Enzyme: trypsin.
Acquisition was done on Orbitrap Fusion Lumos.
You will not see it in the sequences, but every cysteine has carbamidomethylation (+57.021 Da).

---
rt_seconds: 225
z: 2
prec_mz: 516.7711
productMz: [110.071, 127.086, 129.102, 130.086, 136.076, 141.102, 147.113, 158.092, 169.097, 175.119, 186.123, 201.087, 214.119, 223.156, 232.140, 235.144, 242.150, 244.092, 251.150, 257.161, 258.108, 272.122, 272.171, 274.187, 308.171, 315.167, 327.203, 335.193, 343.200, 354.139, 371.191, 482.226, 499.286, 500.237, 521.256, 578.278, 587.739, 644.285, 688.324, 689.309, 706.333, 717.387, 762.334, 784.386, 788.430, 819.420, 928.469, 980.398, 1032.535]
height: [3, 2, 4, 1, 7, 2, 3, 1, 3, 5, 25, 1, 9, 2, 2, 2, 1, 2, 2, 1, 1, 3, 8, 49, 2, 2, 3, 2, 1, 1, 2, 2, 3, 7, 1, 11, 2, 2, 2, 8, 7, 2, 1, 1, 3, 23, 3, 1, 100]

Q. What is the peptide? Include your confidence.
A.
  NVLQGGESTK (almost certain, 99%)

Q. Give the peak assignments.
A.
y1 147.113
y3 335.193
y5 521.256
y6 578.278
y7 706.333
y8 819.420
b2 214.119
b3 327.203
y1-H2O 129.102
y1-NH3 130.086
y7-H2O 688.324
y7-NH3 689.309
a2 186.123
precursor 1032.535
internal GGE 244.092

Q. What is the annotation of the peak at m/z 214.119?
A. Assignment for m/z 214.119: b2, i.e. the first 2 residues (NV), charge 1+.

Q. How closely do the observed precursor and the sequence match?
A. Using the theoretical m/z of 516.7696, one obtains an error of +2.8 ppm.

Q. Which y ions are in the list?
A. y1, y3, y5, y6, y7 and y8.

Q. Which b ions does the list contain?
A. b2 and b3.